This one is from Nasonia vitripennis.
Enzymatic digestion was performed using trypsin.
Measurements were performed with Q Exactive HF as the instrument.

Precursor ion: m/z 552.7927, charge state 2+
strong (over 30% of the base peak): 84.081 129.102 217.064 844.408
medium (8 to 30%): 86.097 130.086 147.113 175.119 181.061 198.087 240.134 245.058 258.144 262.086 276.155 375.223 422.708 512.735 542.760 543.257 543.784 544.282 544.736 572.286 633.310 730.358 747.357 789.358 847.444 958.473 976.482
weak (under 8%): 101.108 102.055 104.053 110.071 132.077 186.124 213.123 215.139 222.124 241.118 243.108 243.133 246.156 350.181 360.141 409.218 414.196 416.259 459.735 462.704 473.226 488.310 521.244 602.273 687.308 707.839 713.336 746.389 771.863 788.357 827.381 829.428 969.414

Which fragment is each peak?
84.081 [Imm-K-NH3], 86.097 [Imm-L/I], 101.108 [a1], 102.055 [Imm-E], 129.102 [y1-H2O], 130.086 [y1-NH3], 147.113 [y1], 240.134 [b2-H2O], 241.118 [b2-NH3], 258.144 [b2], 276.155 [y2], 360.141 [ETE internal], 375.223 [y3], 473.226 [TEEI internal], 488.310 [y4], 543.784 [precursor-H2O++], 544.282 [precursor-NH3++], 713.336 [b6-NH3], 730.358 [b6], 746.389 [y6], 829.428 [b7], 847.444 [y7], 958.473 [b8], 976.482 [y8]

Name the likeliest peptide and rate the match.
KETEEIVEK
Estimated confidence: 0.99
Probably co-isolated: EGKTDYYAR, 2+, precursor 551.76. Ions: 175.119 [y1], 246.156 [y2], 409.218 [y3], 572.286 [y4], 687.308 [y5], 788.357 [y6]